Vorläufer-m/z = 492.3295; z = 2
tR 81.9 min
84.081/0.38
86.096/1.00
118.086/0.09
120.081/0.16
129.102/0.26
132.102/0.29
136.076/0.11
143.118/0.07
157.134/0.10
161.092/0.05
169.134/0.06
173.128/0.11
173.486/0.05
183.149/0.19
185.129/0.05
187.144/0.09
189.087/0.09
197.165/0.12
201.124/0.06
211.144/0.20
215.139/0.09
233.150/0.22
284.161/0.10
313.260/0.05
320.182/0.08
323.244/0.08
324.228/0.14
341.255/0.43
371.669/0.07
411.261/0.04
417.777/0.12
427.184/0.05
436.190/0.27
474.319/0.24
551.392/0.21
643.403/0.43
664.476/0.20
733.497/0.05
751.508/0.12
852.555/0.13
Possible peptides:
1. KVIPILSTL [99%]
Molecular formula: C47H86N10O12; Bonds covered: 5 of 8; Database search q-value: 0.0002; Protein's organism: Homo sapiens; Observed mass: 982.644 Da; Residues whose order the peaks leave open: K1-I3, P4-I5
Interpreted peaks:
84.081,immonium K-NH3
86.096,immonium L/I
132.102,y1
161.092,ST-CO internal
173.128,LS-CO internal
189.087,ST internal
201.124,LS internal
211.144,b2-NH3
215.139,y2-H2O
233.150,y2
313.260,a3
320.182,y3
323.244,b3-H2O
324.228,b3-NH3
341.255,b3
411.261,PILS internal
417.777,b8-H2O^2
551.392,b5
643.403,y6
664.476,b6
733.497,b7-H2O
751.508,b7
852.555,b8

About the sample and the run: Sample organism: Homo sapiens. Sample conditions: run type: fraction series; strain: SK-N-MC expressing HLA-A*02:01; material: cells; health: Ewing sarcoma; treatment: interferon gamma; dose: 100 IU/mL; time: 24 h; extract: HLA class I peptides (bb7.2 immunoprecipitation); fraction: 3. The experiment did not involve protease digestion of the sample. The instrument was Orbitrap Fusion, and the fragmentation method was HCD.